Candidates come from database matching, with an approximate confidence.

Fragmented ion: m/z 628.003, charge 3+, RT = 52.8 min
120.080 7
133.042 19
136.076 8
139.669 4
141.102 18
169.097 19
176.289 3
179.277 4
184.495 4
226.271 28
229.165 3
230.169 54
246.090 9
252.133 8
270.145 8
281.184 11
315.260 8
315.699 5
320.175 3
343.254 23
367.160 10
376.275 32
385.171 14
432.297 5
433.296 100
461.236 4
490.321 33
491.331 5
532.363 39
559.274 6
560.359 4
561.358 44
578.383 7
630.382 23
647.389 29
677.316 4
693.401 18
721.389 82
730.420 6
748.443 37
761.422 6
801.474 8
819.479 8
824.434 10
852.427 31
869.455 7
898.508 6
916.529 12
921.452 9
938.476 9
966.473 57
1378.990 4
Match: [+229.1629]-LFAC[+57.0215]MNPATDVGK[+229.1629]
Estimated confidence: secure, 99%
Mods: a TMT 6/10/11-plex tag on the N-terminus, carbamidomethylation on C4 and a TMT 6/10/11-plex tag on K13 | Formula: C77[13C]8H138N18[15N]2O23S2 | Calculated mass: 1880.9894 Da | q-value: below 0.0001 | Precursor neutral mass: 1880.987 Da | Order not fixed by the main ion series: none
Peak labels:
ion	m/z
y2	433.296
b4	721.389
b6	966.473
intact tag	230.169
b3	561.358
y3	532.363
y5	748.443
b2	490.321
y1	376.275
b5	852.427
y4	647.389
b1	343.254
imm(C(cam))	133.042
internal-PA	169.097
internal-PA-28	141.102
internal-PATD	385.171
y7	916.529
a5	824.434
a6	938.476
internal-MN	246.090
internal-PAT-18	252.133
y6-18	801.474
internal-PAT	270.145
y6	819.479
a1	315.260
imm(F)	120.080
y7-18	898.508
y5-18	730.420

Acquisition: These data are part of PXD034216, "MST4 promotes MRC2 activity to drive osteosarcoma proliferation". Sample organism: Homo sapiens. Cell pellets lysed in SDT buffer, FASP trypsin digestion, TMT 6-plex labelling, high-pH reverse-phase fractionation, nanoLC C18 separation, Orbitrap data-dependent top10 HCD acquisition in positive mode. Recorded for this sample: strain: SaOS-2; material: osteosarcoma cells; tmt mix: MST4 overexpression and empty vector control, three replicates each. Proteolytic enzyme: trypsin. Note that the data were acquired on Orbitrap Fusion with HCD fragmentation.